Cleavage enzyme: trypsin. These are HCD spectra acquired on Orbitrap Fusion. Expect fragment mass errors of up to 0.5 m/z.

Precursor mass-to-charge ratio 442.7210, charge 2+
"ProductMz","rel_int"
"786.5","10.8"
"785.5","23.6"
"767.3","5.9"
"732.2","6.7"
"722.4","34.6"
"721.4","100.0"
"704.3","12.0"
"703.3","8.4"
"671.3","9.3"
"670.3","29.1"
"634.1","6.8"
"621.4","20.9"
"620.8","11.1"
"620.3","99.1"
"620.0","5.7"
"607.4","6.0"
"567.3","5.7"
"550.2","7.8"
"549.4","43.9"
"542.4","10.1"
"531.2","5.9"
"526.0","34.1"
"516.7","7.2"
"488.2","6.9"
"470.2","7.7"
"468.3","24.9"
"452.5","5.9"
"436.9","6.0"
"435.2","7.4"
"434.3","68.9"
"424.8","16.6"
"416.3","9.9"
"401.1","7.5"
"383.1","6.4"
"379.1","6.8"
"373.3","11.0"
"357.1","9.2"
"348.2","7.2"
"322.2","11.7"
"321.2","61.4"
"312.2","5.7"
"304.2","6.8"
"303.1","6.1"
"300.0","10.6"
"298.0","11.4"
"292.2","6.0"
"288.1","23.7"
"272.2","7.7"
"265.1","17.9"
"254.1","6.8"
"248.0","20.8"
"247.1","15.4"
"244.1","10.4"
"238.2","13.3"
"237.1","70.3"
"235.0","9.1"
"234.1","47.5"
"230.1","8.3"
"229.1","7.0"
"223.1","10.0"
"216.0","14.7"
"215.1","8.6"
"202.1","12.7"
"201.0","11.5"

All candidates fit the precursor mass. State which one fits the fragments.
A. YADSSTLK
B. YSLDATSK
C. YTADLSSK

YTADLSSK, option C.

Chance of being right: 0.99
Peak assignments: 234.1: y2, 237.1: a2, 247.1: b2-H2O, 265.1: b2, 303.1: y3-H2O, 304.2: y3-NH3, 321.2: y3, 434.3: y4, 435.2: y4+i, 531.2: y5-H2O, 549.4: y5, 550.2: y5+i, 620.3: y6, 703.3: y7-H2O, 704.3: y7-NH3, 721.4: y7, 722.4: y7+i